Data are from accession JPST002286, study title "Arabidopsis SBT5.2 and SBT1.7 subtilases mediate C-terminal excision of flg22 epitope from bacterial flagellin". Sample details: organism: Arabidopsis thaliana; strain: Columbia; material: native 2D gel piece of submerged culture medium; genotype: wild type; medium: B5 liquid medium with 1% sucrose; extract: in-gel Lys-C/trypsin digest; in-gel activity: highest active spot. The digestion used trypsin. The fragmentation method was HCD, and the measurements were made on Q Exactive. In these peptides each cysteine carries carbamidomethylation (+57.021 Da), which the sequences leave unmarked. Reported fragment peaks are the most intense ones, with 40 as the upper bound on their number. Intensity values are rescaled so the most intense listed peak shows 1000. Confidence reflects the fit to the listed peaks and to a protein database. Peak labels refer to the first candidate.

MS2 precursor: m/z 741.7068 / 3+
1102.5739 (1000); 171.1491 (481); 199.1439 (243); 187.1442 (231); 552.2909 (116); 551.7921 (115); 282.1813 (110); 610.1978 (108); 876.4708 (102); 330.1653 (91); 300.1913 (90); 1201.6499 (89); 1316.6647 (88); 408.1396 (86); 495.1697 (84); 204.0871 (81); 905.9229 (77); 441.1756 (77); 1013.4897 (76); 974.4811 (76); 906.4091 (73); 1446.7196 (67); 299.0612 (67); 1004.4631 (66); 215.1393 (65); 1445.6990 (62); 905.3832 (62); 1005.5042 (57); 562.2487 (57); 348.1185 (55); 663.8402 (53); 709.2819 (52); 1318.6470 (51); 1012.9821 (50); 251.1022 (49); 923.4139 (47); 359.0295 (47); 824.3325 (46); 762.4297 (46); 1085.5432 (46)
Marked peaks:
m/z 762.4297: y7+
m/z 876.4708: y8+
m/z 1005.5042: y9+
m/z 1102.5739: y10+
m/z 551.7921: y10++
m/z 1201.6499: y11+
m/z 1316.6647: y12+
m/z 1445.6990: y13+
m/z 905.9229: y16++
m/z 1012.9821: y18++
m/z 199.1439: b2+
m/z 300.1913: b3+
m/z 1085.5432: y10-NH3+
m/z 282.1813: b3-H2O+
m/z 1004.4631: b9-H2O+
m/z 171.1491: a2+
m/z 187.1442: internal-TI-CO
m/z 215.1393: internal-TI
m/z 251.1022: internal-SY
m/z 330.1653: internal-TID
m/z 408.1396: internal-YED
m/z 495.1697: internal-DSYE
m/z 552.2909: y10++ iso1
m/z 1013.4897: y18++ iso1
Peptide candidates: {"VVTIDSYEDVPENSEASLKK": "99%"}
PTMs: none
Elemental formula: C96H155N23O37
Mass error: +1.4 ppm
Backbone bonds with an ion: 10 of 19